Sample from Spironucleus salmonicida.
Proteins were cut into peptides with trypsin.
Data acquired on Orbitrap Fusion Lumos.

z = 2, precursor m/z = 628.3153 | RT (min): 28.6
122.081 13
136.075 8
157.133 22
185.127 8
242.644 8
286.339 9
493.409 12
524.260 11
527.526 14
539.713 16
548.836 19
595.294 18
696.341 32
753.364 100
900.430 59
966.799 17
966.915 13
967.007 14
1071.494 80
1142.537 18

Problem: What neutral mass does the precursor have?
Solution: The value is 1254.616 Da, the product of (m/z − 1.00728) and 2.

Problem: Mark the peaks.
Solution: 524.260 = y_3 | 595.294 = y_4 | 696.341 = y_5 | 753.364 = y_6 | 900.430 = y_7 | 1071.494 = y_9 | 1142.537 = y_10 | 185.127 = b_2 | 157.133 = a_2 | 136.075 = immonium Y

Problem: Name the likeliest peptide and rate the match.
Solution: LAGNFGTAWYR, 99%

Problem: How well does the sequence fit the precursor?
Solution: The m/z should be 628.3146 in theory, so the error is +1.2 ppm.

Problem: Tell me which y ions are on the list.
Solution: y3, y4, y5, y6, y7, y9 and y10.

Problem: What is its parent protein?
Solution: Hybrid cluster protein 2 (SS50377_15959, K7R8P0), residues 266 to 276.